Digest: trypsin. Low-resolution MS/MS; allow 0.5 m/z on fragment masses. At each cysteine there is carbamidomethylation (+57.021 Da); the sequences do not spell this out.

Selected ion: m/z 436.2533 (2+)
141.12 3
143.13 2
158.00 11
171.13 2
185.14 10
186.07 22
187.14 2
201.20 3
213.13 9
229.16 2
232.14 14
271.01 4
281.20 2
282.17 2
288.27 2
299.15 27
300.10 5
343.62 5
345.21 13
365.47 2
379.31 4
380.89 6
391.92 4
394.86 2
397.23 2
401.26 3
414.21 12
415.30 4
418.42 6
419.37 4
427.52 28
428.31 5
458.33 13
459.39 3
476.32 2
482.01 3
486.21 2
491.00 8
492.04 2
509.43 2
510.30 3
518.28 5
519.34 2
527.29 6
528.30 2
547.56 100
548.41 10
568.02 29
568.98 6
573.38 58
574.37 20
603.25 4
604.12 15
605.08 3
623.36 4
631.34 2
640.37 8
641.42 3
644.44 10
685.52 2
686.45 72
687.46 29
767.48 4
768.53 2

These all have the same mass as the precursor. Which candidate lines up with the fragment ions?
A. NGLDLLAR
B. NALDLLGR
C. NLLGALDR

B

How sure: firm
Ion assignments: 158.00 -> a2 or y1-NH3 | 186.07 -> b2 | 232.14 -> y2 | 281.20 -> b3-H2O | 299.15 -> b3 | 345.21 -> y3 | 414.21 -> b4 | 415.30 -> b4 iso1 | 427.52 -> p-H2O(2+) | 458.33 -> y4 | 459.39 -> y4 iso1 | 510.30 -> b5-NH3 | 527.29 -> b5 | 528.30 -> b5 iso1 | 573.38 -> y5 | 574.37 -> y5 iso1 | 623.36 -> b6-NH3 | 640.37 -> b6 | 641.42 -> b6 iso1 | 686.45 -> y6 | 687.46 -> y6 iso1